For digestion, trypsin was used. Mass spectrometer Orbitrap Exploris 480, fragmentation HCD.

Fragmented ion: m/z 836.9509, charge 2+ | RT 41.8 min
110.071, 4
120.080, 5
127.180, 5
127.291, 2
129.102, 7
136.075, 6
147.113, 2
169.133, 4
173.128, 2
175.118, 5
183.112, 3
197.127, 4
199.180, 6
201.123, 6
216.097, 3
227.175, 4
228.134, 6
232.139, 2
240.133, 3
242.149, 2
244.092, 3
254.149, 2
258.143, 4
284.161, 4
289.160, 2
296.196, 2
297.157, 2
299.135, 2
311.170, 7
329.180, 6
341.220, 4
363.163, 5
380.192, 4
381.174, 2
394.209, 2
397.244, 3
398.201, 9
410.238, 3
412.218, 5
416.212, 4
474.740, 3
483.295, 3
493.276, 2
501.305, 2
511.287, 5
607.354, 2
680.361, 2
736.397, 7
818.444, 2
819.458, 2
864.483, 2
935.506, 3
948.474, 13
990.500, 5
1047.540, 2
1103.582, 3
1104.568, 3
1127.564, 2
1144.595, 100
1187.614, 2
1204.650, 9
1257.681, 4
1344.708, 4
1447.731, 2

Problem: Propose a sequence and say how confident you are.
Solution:
  AGVTSIPVPDEYVLGR (0.99)

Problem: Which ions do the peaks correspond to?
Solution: 136.075 is imm. Y; 169.133 is internal PV-CO; 173.128 is internal VT-CO; 175.118 is y1; 183.112 is internal VT-H2O; 197.127 is internal PV; 201.123 is internal VT; 228.134 is b3; 232.139 is y2; 240.133 is internal GVT-H2O; 258.143 is internal GVT; 311.170 is b4-H2O; 329.180 is b4; 397.244 is internal SIPV; 398.201 is b5-H2O; 416.212 is b5; 474.740 is y8^2; 511.287 is b6-H2O; 607.354 is y5; 736.397 is y6; 948.474 is y8; 1047.540 is y9; 1127.564 is y10-NH3; 1144.595 is y10; 1257.681 is y11; 1344.708 is y12